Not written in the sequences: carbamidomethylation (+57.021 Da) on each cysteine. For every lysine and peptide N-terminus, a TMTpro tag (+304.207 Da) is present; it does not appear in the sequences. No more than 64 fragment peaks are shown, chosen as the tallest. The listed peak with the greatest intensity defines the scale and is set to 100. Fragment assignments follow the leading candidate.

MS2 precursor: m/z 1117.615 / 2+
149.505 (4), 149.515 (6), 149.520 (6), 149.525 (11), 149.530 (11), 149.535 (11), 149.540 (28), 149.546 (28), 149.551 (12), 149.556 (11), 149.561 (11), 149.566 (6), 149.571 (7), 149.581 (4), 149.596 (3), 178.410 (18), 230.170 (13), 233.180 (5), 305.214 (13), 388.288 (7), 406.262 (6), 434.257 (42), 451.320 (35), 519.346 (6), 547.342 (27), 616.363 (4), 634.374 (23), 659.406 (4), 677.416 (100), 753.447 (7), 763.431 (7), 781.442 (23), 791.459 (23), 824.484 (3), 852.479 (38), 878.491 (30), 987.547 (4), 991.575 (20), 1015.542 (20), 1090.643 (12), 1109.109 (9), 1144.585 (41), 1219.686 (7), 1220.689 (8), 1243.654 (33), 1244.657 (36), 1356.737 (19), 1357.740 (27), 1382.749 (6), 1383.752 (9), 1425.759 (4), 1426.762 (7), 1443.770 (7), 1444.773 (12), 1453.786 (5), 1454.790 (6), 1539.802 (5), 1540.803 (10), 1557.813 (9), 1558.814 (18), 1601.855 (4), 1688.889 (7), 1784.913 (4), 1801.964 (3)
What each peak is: y1+ = 451.320, y3+ = 677.416, y4+ = 791.459, y5+ = 878.491, y6+ = 991.575, y7+ = 1090.643, y8+ = 1219.686, y9+ = 1382.749, y10+ = 1453.786, b1+ = 434.257, b2+ = 547.342, b3+ = 634.374, b4+ = 781.442, b5+ = 852.479, b6+ = 1015.542, b7+ = 1144.585, b8+ = 1243.654, b9+ = 1356.737, b10+ = 1443.770, b11+ = 1557.813, y3-H2O+ = 659.406, b3-H2O+ = 616.363, b4-H2O+ = 763.431, b10-H2O+ = 1425.759, b11-H2O+ = 1539.802, a1+ = 406.262, a2+ = 519.346, a4+ = 753.447, a5+ = 824.484, a6+ = 987.547, precursor-NH3++ = 1109.109, intact tag = 305.214, y8+ iso1 = 1220.689, b8+ iso1 = 1244.657, b9+ iso1 = 1357.740, y9+ iso1 = 1383.752, b10-H2O+ iso1 = 1426.762, b10+ iso1 = 1444.773, y10+ iso1 = 1454.790
Candidate sequences:
  EISFAYEVLSNPEK [very strong, 99%]
Formula: C90[13C]14H162N18[15N]4O31; Calculated mass: 2233.2127 Da; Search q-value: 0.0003; Protein match: DnaJ homolog subfamily A member 2 (DNAJA2, O60884); Position in protein: 49-62; Organism: Homo sapiens

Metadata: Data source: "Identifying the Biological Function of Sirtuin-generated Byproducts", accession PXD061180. The biological source of the sample is Homo sapiens. Sample conditions: strain: HCT116; material: cell lysate; extract: soluble fraction after 48-58 °C heat gradient; multiplexed treatments: water control, O-acetyl-ADP-ribose, ADP-ribose, nicotinamide, NAD, AMP (1 mM each). Protein digestion was performed with trypsin. Fragmentation by HCD; spectra measured on Orbitrap Fusion Lumos.